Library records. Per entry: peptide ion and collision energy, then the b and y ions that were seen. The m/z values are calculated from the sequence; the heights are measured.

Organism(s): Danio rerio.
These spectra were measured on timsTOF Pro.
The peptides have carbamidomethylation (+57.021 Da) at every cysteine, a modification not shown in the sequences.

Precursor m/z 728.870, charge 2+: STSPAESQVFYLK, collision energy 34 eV
276.119  267 b3
423.260  661 y3
444.209  774 b5
570.329  492 y4
669.397  267 y5
797.456  127 y6
884.488  577 y7
1013.530  127 y8
1084.567  999 y9
1181.620  380 y10

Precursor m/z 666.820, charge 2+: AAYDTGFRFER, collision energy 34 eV
304.162  537 y2
306.145  999 b3
421.172  262 b4
451.230  500 y3
522.219  537 b5
579.241  624 b6
607.331  537 y4
726.309  437 b7
754.399  575 y5
811.421  824 y6
882.410  162 b8
912.469  599 y7
1027.496  250 y8
1029.479  225 b9
1158.521  687 b10
1190.559  387 y9

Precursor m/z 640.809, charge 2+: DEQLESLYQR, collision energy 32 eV
245.077  597 b2
303.178  999 y2
373.135  388 b3
466.241  134 y3
486.219  656 b4
579.325  581 y4
615.262  358 b5
666.357  910 y5
795.400  313 y6
815.378  134 b7
908.484  373 y7
978.441  581 b8
1036.542  522 y8
1165.585  164 y9